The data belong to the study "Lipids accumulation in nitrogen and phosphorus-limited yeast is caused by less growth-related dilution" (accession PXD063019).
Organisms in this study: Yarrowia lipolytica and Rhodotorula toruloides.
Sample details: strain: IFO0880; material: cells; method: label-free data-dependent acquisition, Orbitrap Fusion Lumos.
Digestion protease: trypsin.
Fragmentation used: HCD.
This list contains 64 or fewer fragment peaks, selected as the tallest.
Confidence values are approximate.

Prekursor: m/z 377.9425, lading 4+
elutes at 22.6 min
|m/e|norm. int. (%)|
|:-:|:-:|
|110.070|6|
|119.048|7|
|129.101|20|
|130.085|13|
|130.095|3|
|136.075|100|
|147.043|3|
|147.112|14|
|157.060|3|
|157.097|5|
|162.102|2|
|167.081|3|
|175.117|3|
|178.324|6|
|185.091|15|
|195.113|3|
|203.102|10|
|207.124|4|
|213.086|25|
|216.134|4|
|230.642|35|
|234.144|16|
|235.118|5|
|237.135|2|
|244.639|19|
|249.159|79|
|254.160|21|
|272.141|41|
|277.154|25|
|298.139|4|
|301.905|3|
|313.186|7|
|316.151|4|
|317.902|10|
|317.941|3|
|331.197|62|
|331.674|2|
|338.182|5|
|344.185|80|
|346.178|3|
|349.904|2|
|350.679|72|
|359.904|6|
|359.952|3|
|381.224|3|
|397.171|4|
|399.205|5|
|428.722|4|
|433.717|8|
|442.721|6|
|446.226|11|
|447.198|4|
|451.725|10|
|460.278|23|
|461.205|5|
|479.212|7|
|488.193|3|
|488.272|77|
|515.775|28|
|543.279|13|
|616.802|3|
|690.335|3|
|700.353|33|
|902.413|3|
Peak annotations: 136.075 [imm. Y], 344.185 [y9^3], 249.159 [a2], 488.272 [internal PRPH], 331.197 [y3], 272.141 [y5^2], 700.353 [internal PRPHPD], 515.775 [y9^2], 213.086 [internal DP], 277.154 [b2], 254.160 [internal PR], 129.101 [y1-H2O], 234.144 [y2], 185.091 [internal PS], 147.112 [y1], 543.279 [y5], 130.085 [y1-NH3], 446.226 [y4], 479.212 [b4], 313.186 [y3-H2O], 110.070 [imm. H], 157.097 [y3-H2O^2], 235.118 [internal PH], 461.205 [b4-H2O], 316.151 [internal LSD], 397.171 [internal PDPS], 207.124 [internal PH-CO], 216.134 [y2-H2O], 298.139 [internal LSD-H2O], 447.198 [internal PHPD], 616.802 [y11^2], 346.178 [b3-H2O], 167.081 [internal PS-H2O]
Best candidate: YLSDPRPHPDPSK (near certain, 99%)
Modifications: none
Formula: C67H101N19O21
Calculated mass: 1507.7419 Da
Precursor error: -0.7 ppm
Intensity explained: 73%
Cleavages seen: 7 of 12
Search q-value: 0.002
Neutral mass: 1507.741 Da